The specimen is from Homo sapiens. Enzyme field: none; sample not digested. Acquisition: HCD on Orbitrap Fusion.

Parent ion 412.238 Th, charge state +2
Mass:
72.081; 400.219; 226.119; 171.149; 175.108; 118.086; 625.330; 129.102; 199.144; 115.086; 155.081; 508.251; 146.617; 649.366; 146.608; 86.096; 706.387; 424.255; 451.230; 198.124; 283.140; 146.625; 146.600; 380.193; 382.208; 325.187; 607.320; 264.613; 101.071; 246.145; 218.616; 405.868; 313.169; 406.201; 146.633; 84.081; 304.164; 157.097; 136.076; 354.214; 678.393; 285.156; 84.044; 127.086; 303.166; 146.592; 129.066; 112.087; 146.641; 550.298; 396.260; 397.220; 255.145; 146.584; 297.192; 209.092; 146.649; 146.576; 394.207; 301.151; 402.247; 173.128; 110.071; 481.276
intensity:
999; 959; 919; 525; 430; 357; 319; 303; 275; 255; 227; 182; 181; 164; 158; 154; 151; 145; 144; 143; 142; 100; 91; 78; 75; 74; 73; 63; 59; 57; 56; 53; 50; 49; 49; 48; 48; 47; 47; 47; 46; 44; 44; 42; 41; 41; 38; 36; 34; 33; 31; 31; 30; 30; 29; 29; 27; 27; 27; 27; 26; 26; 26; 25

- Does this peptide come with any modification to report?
  No.

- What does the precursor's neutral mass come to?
  Computed: 822.461 Da. Method: (m/z − 1.00728) × 2.

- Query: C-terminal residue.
  That is valine (V).

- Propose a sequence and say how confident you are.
  VVPQPGAGV (confident)

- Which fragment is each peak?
  imm V = 72.081, imm Q-NH3 = 84.044, imm Q = 101.071, y1 = 118.086, PG-CO internal = 127.086, GA internal = 129.066, PG internal = 155.081, y2-H2O = 157.097, a2 = 171.149, y2 = 175.108, PQ-CO internal = 198.124, b2 = 199.144, PQ internal = 226.119, y3 = 246.145, QPG internal = 283.140, y4-H2O = 285.156, y4 = 303.166, VPQ internal = 325.187, PQPG internal = 380.193, a4 = 396.260, y5 = 400.219, b4 = 424.255, PQPGA internal = 451.230, PQPGAG internal = 508.251, y7 = 625.330, b7 = 649.366, a8 = 678.393, b8 = 706.387

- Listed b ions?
  b2, b4, b7 and b8.